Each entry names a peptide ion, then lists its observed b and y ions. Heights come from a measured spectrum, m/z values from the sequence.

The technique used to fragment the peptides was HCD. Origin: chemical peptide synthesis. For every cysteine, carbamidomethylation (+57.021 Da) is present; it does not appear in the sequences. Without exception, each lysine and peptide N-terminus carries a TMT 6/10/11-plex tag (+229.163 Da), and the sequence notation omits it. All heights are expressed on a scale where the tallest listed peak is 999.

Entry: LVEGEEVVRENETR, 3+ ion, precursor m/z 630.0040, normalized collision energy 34
175.119(220) y1+
276.167(999) y2+
343.254(140) b1+
402.702(10) y6++
405.209(10) y3+
442.323(90) b2+
452.236(10) y7++
501.770(210) y8++
519.252(60) y4+
566.291(190) y9++
571.365(100) b3+
620.859(50) b9++
628.387(50) b4+
648.295(60) y5+
659.323(110) y11++
685.380(30) b10++
723.845(30) y12++
742.401(50) b11++
757.429(100) b5+
773.379(70) y13++
806.923(320) b12++
857.446(60) b13++
886.472(130) b6+
985.540(40) b7+

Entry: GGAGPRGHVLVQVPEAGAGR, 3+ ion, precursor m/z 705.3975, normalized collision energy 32
175.119(170) y1+
329.169(110) y7++
363.216(170) b6++
391.727(60) b7++
431.236(509) y5+
460.257(160) b8++
509.791(180) b9++
560.279(60) y6+
566.333(450) b10++
615.867(440) b11++
657.331(899) y7+
679.896(999) b12++
729.431(949) b13++
756.400(180) y8+
842.478(450) b15++
877.997(100) b16++
884.458(180) y9+
970.537(160) b19++
983.527(170) y10+
1096.611(130) y11+

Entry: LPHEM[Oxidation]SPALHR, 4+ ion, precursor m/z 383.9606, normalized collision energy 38
156.593(160) y2++
175.119(759) y1+
213.135(50) y3++
289.187(599) b3++
297.180(140) y5++
312.178(729) y2+
343.254(829) b1+
353.708(999) b4++
425.262(599) y3+
427.226(500) b5++
440.307(280) b2+
470.742(280) b6++
496.299(310) y4+
519.268(30) b7++
577.366(270) b3+
593.352(120) y5+
680.384(50) y6+
706.409(70) b4+

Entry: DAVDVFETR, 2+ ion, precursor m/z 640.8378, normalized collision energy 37
175.119(539) y1+
276.167(569) y2+
345.197(240) b1+
405.209(30) y3+
416.234(180) b2+
515.303(120) b3+
552.278(50) y4+
630.330(999) b4+
651.346(539) y5+
729.398(480) b5+
766.373(70) y6+
865.441(50) y7+
876.466(210) b6+
936.479(250) y8+
1005.509(170) b7+
1106.557(90) b8+

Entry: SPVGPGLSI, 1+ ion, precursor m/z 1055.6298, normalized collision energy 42
132.102(10) y1+
219.134(90) y2+
317.202(999) b1+
414.255(120) b2+
486.292(60) y5+
513.323(240) b3+
543.314(20) y6+
570.345(190) b4+
667.398(10) b5+
724.419(70) b6+

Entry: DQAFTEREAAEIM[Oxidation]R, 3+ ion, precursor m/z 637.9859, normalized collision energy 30
175.119(714) y1+
345.197(500) b1+
435.238(214) y3+
473.256(143) b2+
496.253(214) y8++
539.280(285) b7++
544.293(357) b3+
564.281(143) y4+
603.801(143) b8++
635.318(71) y5+
639.320(143) b9++
674.838(214) b10++
691.361(214) b4+
706.355(71) y6+
739.360(999) b11++
784.380(143) y13++
792.409(71) b5+
795.902(357) b12++
869.419(143) b13++
921.452(71) b6+

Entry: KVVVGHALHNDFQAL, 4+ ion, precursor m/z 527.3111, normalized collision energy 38
132.102(250) y1+
203.139(120) y2+
294.218(30) b1++
343.752(60) b2++
360.243(60) b6+++
383.922(70) b7+++
393.286(110) b3++
421.616(10) b8+++
442.820(80) b4++
467.303(130) b9+++
471.331(190) b5++
505.317(200) b10+++
539.860(350) b6++
543.659(999) b11+++
575.379(509) b7++
587.428(20) b1+
592.682(150) b12+++
631.921(320) b8++
635.368(50) b13+++
700.451(30) b9++
785.565(10) b3+
814.985(30) b11++
884.633(10) b4+
941.655(30) b5+